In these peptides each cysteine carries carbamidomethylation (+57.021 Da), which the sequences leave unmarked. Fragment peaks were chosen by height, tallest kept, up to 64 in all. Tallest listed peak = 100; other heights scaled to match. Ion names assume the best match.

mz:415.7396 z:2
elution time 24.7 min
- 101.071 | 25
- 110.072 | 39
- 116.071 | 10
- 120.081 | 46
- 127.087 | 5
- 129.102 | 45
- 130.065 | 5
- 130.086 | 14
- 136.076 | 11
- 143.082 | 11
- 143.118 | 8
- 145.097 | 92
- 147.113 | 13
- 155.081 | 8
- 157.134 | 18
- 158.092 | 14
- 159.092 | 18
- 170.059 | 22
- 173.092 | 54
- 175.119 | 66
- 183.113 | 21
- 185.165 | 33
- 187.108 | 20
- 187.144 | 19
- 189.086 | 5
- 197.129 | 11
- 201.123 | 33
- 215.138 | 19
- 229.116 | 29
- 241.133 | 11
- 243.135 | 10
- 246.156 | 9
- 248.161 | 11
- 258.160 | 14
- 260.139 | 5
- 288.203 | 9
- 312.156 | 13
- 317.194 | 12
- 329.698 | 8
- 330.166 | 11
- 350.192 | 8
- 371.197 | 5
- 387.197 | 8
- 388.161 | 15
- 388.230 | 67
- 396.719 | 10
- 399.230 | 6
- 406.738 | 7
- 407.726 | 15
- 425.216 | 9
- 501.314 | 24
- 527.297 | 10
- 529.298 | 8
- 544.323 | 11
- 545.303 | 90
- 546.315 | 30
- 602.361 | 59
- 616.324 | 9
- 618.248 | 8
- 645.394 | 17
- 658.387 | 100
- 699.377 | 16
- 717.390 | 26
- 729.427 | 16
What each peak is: 175.119 y1, 246.156 y2, 317.194 y3, 388.230 y4, 501.314 y5, 602.361 y6, 717.390 y7, 229.116 b2, 330.166 b3, 158.092 y1-NH3, 699.377 y7-H2O, 350.192 y7-H2O^2, 312.156 b3-H2O, 201.123 a2, 406.738 precursor-H2O^2
Plausible peptides: {"LDTLAAAR": "high"}
Mods: none; Formula: C35H63N11O12; Calculated monoisotopic mass: 829.4658 Da; Cleavages seen: 7 of 7; Protein match: Kinesin heavy chain, putative (BN1205_020810, B6KDN4); Order not fixed by the main ion series: none

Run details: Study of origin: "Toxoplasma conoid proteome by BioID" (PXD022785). This one is from Toxoplasma gondii RH. The study sought to identify conoid-associated proteins in Toxoplasma gondii tachyzoites by proximity biotinylation (BioID). Three apical bait proteins (SAS6L, RNG2, MORN3) were fused to the biotin ligase BirA*, and streptavidin-enriched proteins were compared with those from the untagged parental line by label-free spectral counting. Sample conditions: strain: RH Δku80 TATi; material: tachyzoites; treatment: biotin; dose: 150 µM; time: 24 h; medium: ED1 medium in human foreskin fibroblasts; extract: streptavidin pulldown. The sample was digested using trypsin. The mass spectrometer was Q Exactive.